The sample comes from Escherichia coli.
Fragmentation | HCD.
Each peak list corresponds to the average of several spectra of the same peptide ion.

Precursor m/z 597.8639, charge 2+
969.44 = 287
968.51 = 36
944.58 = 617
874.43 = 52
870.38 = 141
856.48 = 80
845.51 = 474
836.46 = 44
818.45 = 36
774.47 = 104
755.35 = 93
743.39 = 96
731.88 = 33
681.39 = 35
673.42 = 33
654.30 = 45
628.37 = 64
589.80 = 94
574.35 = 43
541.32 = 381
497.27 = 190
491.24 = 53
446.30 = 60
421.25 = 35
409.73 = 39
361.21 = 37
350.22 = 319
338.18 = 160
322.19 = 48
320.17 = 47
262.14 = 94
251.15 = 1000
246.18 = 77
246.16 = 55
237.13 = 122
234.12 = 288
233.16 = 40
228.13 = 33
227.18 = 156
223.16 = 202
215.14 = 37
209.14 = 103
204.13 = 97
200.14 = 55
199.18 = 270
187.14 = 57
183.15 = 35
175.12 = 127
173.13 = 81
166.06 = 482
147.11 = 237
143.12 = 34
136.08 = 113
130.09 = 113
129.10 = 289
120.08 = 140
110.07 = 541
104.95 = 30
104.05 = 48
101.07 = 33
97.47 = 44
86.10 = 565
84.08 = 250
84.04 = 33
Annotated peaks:
- y1, 147.11
- y2, 246.18
- y4, 446.30
- y5, 574.35
- y6, 673.42
- y7, 774.47
- y8, 845.51
- y9, 944.58
- y10^2+, 541.32
- b2, 251.15
- b3, 350.22
- b4, 421.25
- b8, 836.46
- y1-H2O, 129.10
- y1-NH3, 130.09
- b8-H2O, 818.45
- b8-H2O^2+, 409.73
- a2, 223.16
- int VQ-CO, 200.14
- int HV-CO, 209.14
- int VQ, 228.13
- int HV, 237.13
- imm(Q-NH3), 84.04
- imm(K-NH3), 84.08
- imm(L/I), 86.10
- imm(Q), 101.07
- imm(H), 110.07
Peptide candidates: {"IHVATVQSLVK": "99%"}
Formula: C54H95N15O15 | Cleavages seen: 10 of 10 | Taxon: Escherichia coli | Stretches of unproven order: none